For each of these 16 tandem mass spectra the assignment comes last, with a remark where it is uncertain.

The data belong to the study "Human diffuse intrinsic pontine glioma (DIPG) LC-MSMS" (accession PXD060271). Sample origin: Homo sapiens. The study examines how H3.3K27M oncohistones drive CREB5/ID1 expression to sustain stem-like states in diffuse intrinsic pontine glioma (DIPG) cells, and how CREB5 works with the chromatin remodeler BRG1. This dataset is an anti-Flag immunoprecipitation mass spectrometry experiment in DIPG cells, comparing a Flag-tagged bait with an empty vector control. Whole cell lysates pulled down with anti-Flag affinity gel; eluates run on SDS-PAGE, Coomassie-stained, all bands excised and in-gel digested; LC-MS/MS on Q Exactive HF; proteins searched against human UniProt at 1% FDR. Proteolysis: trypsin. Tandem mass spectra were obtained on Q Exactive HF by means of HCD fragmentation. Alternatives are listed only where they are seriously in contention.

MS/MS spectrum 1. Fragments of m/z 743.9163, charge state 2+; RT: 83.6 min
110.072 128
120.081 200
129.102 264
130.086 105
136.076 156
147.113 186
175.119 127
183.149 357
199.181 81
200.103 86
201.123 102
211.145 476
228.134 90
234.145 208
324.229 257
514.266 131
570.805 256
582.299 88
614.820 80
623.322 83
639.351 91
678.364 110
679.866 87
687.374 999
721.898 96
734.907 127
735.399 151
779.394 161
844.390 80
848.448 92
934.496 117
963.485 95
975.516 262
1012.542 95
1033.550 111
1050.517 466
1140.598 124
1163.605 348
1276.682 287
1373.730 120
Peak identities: imm(H) 110.07 | y1-H2O 129.10 | y1-NH3 130.09 | y1 147.11 | a2 183.15 | LS internal 201.12 | b2 211.15 | y2 234.15 | b3 324.23 | b10++ 570.81 | y10++ 582.30 | y12-H2O++ 678.36 | y12++ 687.37 | p-H2O++ 734.91 | p-NH3++ 735.40 | y8 963.49 | b9 1012.54 | y9 1050.52 | b10 1140.60 | y10 1163.61 | y11 1276.68 | y12 1373.73
Best match: IPLLSDLTHQISK + a sodium ion in place of a proton (+21.982 Da) (site open) (confidence 90%)
From protein: Peroxiredoxin-4 (PRDX4, Q13162); Observed mass: 1485.818 Da

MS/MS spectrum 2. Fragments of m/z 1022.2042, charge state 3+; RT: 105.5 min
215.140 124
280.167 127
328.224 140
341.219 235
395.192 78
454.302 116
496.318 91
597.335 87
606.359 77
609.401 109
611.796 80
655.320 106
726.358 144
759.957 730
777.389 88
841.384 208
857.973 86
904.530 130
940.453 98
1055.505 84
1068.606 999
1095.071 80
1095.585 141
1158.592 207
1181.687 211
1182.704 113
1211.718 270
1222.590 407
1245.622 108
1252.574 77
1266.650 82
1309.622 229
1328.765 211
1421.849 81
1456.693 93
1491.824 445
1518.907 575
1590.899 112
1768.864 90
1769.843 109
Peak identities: none
Best match: none found
Observed mass: 3063.591 Da

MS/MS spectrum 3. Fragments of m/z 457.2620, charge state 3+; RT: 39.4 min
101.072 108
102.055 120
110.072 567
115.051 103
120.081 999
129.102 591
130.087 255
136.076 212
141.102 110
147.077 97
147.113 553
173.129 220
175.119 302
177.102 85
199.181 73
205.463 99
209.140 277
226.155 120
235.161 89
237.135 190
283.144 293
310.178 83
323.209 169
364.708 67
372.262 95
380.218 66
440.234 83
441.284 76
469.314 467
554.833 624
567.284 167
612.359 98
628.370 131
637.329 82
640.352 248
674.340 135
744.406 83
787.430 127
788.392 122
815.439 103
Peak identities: b2 115.05 | imm(F) 120.08 | y1-H2O 129.10 | y1-NH3 130.09 | y1 147.11 | PK internal 226.16 | y4++ 235.16 | PPK internal 323.21 | y3 372.26 | y4 469.31 | y12++ 554.83 | y13++ 628.37 | b8 674.34
Best match: GGFGAR(+14.02)GGGGLPPKK (confidence 85%)
Precursor mass error: +1.1 ppm; Intensity explained: 51%; From protein: Probable ATP-dependent RNA helicase DDX17 (DDX17, Q92841); Observed mass: 1368.764 Da

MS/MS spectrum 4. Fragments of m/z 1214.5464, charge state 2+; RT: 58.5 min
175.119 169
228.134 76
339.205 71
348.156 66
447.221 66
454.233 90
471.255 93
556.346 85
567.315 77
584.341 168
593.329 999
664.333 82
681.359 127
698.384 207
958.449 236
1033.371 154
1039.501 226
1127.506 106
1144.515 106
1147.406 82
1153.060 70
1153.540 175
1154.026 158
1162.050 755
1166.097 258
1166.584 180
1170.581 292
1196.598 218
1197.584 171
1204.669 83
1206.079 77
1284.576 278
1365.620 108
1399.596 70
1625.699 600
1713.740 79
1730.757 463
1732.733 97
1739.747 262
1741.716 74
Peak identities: none
Best match: unidentified
Observed mass: 2427.078 Da

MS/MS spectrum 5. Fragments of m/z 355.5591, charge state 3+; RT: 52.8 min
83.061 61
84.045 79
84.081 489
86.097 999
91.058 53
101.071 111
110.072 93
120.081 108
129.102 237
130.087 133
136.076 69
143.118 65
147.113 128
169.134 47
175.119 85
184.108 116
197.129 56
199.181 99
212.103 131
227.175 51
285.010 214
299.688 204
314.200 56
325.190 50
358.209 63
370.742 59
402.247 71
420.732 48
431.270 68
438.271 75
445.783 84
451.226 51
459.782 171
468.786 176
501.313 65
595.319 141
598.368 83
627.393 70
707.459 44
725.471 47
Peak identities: imm(Q-NH3) 84.05 | imm(K-NH3) 84.08 | imm(L/I) 86.10 | a1 101.07 | y1-H2O 129.10 | y1-NH3 130.09 | y1 147.11 | T(-18.01)L-CO internal 169.13 | a2 184.11 | T(-18.01)L internal 197.13 | LL-CO internal 199.18 | b2 212.10 | LL internal 227.18 | y6++ 314.20 | b3 325.19 | y4 358.21 | y7++ 370.74 | b8++ 431.27 | b4 438.27 | b9++ 459.78 | y6 627.39 | b6 707.46
Best match: QT(-18.01)LLLRPGGK (confidence 85%)
Precursor mass error: +4.9 ppm; Intensity explained: 66%; From protein: CCAAT/enhancer-binding protein zeta (CEBPZ, Q03701); Observed mass: 1063.655 Da

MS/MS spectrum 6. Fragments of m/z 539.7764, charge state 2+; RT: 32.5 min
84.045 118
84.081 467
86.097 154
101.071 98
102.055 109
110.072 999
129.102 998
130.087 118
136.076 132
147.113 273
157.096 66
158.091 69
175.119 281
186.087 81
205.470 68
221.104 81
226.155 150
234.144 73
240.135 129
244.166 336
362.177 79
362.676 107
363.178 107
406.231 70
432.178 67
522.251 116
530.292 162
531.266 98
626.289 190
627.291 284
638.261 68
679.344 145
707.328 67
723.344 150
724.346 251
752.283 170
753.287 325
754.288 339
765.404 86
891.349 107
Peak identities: imm(Q-NH3) 84.05 | imm(K-NH3) 84.08 | imm(Q) 101.07 | imm(H) 110.07 | y1-H2O 129.10 | y1-NH3 130.09 | y1 147.11 | a2 158.09 | b2 186.09 | y2-H2O 226.16 | y2 244.17 | p-NH3++ 531.27 | b6 707.33 | y6 765.40
Best match: GQQHQQQPK (confidence 99%)
Precursor mass error: +6.2 ppm; Intensity explained: 51%; From protein: YLP motif-containing protein 1 (YLPM1, P49750); Observed mass: 1077.538 Da

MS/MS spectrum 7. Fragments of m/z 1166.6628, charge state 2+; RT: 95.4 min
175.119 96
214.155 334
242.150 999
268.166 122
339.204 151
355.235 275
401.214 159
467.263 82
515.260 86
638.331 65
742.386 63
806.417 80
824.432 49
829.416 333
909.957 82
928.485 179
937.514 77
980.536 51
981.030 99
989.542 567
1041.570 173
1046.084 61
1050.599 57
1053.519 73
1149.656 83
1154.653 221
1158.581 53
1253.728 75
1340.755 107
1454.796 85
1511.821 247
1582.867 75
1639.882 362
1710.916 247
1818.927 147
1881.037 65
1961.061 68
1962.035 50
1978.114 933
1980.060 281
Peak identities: y1 175.12 | a2 214.16 | b2 242.15 | IPG internal 268.17 | AIPG internal 339.20 | b3 355.24 | y3 401.21 | PGLAGA internal 467.26 | y4 515.26 | y6 742.39 | y7 829.42 | y8 928.49 | y20-H2O++ 980.54 | y20-NH3++ 981.03 | y20++ 989.54 | y9 1041.57 | y21++ 1046.08 | y10 1154.65 | y11 1253.73 | y12 1340.76 | y13 1454.80 | y14 1511.82 | y15 1582.87 | y16 1639.88 | y17 1710.92 | y19 1881.04 | y20-NH3 1961.06
Best match: (+57.02)-IAIPGLAGAGNSVLLVSNLNPER (confidence 65%)
Observed mass: 2331.311 Da

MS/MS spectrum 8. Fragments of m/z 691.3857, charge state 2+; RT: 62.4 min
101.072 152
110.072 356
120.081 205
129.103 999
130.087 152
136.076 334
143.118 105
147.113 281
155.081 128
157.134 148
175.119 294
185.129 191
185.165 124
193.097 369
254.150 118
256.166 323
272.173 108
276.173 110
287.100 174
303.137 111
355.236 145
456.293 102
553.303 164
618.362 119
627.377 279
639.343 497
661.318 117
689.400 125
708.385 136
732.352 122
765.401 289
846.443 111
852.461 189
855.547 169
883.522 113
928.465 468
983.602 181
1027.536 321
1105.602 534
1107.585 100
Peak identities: imm(H) 110.07 | imm(Y) 136.08 | a2 157.13 | y1 175.12 | b2 185.13 | b3 256.17 | b4 355.24 | y5 708.39 | y6 765.40 | y7 928.47 | y8 1027.54
Best match: ALAVVYGPH(+57.02)EIR (confidence 50%) / ALAVVYGPHE(+57.02)IR (confidence 20%)
The fragments leave the site open.
Observed mass: 1380.757 Da

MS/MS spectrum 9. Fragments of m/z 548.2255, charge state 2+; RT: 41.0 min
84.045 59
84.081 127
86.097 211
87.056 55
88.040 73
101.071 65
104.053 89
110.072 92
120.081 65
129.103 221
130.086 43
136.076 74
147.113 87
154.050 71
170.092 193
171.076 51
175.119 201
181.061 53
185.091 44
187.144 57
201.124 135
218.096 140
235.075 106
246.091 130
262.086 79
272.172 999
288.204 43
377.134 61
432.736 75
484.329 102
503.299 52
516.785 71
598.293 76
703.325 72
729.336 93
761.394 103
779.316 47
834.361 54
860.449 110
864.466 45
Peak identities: none
Best match: not identified
Observed mass: 1094.436 Da

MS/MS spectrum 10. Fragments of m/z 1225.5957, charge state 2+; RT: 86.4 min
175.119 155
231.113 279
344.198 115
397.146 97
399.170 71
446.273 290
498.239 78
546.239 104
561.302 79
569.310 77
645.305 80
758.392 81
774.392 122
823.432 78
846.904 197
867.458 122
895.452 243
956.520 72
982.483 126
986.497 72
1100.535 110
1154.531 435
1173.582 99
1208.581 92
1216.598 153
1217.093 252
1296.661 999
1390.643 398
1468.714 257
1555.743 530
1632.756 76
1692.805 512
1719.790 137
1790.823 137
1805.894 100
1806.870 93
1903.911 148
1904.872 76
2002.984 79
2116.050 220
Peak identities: y1 175.12 | HSGD internal 397.15 | D(-18.01)GLM internal 399.17 | y4 446.27 | y5 561.30 | b6 645.31 | b7 758.39 | y7 823.43 | y15++ 846.90 | a8 867.46 | b8 895.45 | b9 982.48 | y8 986.50 | y9 1100.54 | b11 1154.53 | p-H2O++ 1216.60 | p-NH3++ 1217.09 | y11 1296.66 | y13 1468.71 | y14 1555.74 | y15 1692.81 | b16 1790.82 | y16 1805.89
Best match: FVD(-18.01)GLMIHSGDPVNYYVDTAVR (confidence 80%)
Observed mass: 2449.177 Da

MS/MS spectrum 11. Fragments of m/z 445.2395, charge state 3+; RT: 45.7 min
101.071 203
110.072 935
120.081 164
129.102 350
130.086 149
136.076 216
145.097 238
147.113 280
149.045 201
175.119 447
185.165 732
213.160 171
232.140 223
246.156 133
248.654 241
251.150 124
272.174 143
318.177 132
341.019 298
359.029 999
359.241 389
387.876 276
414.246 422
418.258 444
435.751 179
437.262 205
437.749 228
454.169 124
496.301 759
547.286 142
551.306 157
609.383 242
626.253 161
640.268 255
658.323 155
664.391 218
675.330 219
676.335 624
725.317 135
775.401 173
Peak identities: none
Best match: unknown
Observed mass: 1332.697 Da

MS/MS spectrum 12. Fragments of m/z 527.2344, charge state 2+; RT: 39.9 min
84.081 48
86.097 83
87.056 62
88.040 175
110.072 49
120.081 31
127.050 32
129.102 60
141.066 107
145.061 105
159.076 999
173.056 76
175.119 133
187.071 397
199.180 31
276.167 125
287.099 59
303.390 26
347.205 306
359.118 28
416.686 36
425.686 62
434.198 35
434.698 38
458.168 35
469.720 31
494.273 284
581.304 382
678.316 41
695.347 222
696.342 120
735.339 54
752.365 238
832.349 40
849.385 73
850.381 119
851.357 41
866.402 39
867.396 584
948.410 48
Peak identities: imm(N) 87.06 | a1 88.04 | imm(F) 120.08 | N(+0.98)G-CO internal 145.06 | a2 159.08 | N(+0.98)G internal 173.06 | y1 175.12 | b2 187.07 | y2 276.17 | N(+0.98)GN internal 287.10 | y3 347.21 | b4 359.12 | y8-NH3++ 425.69 | y8++ 434.20 | y8++ 13C 434.70 | y9++ 469.72 | y4 494.27 | y5 581.30 | y6-NH3 678.32 | y6 695.35 | y7-NH3 735.34 | y7 752.37 | y8-H2O 849.39 | y8 867.40
Best match: DAN(+0.98)GNSFATR (confidence 99%)
Precursor mass error: +1.8 ppm; Intensity explained: 83%; Observed mass: 1052.454 Da

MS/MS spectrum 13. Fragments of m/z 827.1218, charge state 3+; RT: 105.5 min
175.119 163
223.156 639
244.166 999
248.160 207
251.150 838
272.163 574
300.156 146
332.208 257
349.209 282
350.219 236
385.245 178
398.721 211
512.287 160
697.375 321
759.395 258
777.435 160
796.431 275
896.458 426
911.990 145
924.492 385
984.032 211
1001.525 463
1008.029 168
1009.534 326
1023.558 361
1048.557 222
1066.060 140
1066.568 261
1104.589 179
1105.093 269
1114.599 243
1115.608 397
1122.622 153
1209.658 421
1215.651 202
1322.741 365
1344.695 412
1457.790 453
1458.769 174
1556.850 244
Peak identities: y1 175.12 | a2 244.17 | b2 272.16 | LEG internal 300.16 | b3 385.25 | y7 759.40 | y8 896.46 | y9 1009.53 | b21++ 1104.59 | b21++ 13C 1105.09 | y10 1122.62 | y11 1209.66 | y12 1322.74
Best match: (+57.02)-TLLEGSGLESIISIIHSSLAEPR (confidence 30%)
Observed mass: 2478.344 Da

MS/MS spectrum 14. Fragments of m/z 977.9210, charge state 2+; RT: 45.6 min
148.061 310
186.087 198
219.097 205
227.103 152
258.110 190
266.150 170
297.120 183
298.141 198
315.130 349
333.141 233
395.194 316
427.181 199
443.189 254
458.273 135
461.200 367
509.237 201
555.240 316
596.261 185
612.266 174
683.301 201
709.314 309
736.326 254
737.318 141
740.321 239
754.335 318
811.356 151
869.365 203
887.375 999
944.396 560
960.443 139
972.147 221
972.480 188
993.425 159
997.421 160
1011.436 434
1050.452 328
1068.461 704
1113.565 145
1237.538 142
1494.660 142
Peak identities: y1 148.06 | QG internal 186.09 | y2 219.10 | PE internal 227.10 | y3-H2O 258.11 | PPA internal 266.15 | b3-H2O 297.12 | PAE internal 298.14 | b3 315.13 | y4 333.14 | PPAE internal 395.19 | PEAE internal 427.18 | y5-H2O 443.19 | y5 461.20 | b5 509.24 | PEAEQ internal 555.24 | PEAEQG internal 612.27 | b7 709.31 | y9-H2O 869.37 | y9 887.38 | b10 997.42 | b11-H2O 1050.45 | b11 1068.46
Best match: AAD(+57.02)PPAENSSAPEAEQGGAE (confidence 20%) / AADPPAE(+57.02)NSSAPEAEQGGAE (confidence 10%) / (+57.02)-AADPPAENSSAPEAEQGGAE (confidence 10%)
The fragments leave the site open.
Observed mass: 1953.827 Da

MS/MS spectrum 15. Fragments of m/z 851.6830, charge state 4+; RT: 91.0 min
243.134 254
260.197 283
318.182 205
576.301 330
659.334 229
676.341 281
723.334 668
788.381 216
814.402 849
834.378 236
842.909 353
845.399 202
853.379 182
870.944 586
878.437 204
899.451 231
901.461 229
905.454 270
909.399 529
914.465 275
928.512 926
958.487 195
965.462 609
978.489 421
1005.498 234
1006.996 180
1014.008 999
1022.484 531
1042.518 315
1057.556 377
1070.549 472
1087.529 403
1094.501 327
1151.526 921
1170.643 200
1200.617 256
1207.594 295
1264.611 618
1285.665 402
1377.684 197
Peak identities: LE internal 243.13 | y2 260.20 | y5 576.30 | y6-CH4SO 659.33 | b19+++ 676.34 | y6 723.33 | b15++ 814.40 | y7-CH4SO 845.40 | b16++ 870.94 | b17-H2O++ 905.45 | y7 909.40 | b17++ 914.47 | y8-CH4SO 958.49 | b18++ 978.49 | b19-NH3++ 1005.50 | b19++ 1014.01 | y8 1022.48 | b20++ 1070.55 | y9-CH4SO 1087.53 | y9 1151.53 | y10-CH4SO 1200.62 | y10 1264.61 | y11 1377.68
Best match: IVKPNGEKPDEFESGISQALLELE(+57.02)M(+15.99)NSDLK (confidence 40%)
Observed mass: 3402.703 Da

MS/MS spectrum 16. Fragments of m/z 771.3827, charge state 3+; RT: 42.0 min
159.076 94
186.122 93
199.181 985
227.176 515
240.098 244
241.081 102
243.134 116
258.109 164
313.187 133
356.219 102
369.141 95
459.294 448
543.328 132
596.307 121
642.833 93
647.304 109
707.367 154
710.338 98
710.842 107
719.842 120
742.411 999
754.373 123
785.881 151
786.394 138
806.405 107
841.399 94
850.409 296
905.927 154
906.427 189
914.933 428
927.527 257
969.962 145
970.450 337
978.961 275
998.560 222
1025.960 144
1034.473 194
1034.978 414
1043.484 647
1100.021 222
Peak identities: GK internal 186.12 | a2 199.18 | b2 227.18 | EQ-H2O internal 240.10 | LE internal 243.13 | EQ internal 258.11 | PSK internal 313.19 | b3 356.22 | y4 459.29 | PGEPSK internal 596.31 | y7 742.41 | y15-H2O++ 841.40 | y15++ 850.41 | y16-H2O++ 905.93 | y16-NH3++ 906.43 | y16++ 914.93 | y9 927.53 | y17-H2O++ 969.96 | y17-NH3++ 970.45 | y17++ 978.96 | y10 998.56 | y18-H2O++ 1034.47 | y18-NH3++ 1034.98 | y18++ 1043.48 | y19++ 1100.02
Best match: ILEQEEEEE(+57.02)QAGKPGEPSKK (confidence 20%) / ILEQEEE(+57.02)EEQAGKPGEPSKK (confidence 20%) / ILEQEEEE(+57.02)EQAGKPGEPSKK (confidence 20%) / ILEQEE(+57.02)EEEQAGKPGEPSKK (confidence 5%)
The fragments leave the site open.
Observed mass: 2311.126 Da